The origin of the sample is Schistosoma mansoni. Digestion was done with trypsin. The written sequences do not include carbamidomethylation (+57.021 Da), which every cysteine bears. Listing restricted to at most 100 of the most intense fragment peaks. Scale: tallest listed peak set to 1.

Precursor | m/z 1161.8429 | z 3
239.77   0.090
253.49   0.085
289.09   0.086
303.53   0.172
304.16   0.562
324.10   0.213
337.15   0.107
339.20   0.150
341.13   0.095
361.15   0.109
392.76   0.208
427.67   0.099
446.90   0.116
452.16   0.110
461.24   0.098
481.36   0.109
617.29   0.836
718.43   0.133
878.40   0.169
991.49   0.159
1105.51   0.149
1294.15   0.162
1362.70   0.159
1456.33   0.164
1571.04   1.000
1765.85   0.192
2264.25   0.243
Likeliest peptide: YCQPQLYSGQWNELESHEENLNFPTDER (high, 90%)
PTMs: only the fixed ones | Chemical formula: C151H215N41O53S | Calculated mass: 3482.5110 Da | Explained intensity: 38% | Backbone bonds with an ion: 6 of 27 | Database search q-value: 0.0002 | Protein's organism: Schistosoma mansoni | Neutral mass: 3482.507 Da | Residues the ladder does not order: Y1-C2, P4-N20, N22-F23, P24-D26, E27-R28
Identified fragments: y5+ = 617.29, y2+ = 304.16, b2+ = 324.10, y7+ = 878.40, y8+ = 991.49, internal PQL = 339.20, b3+ = 452.16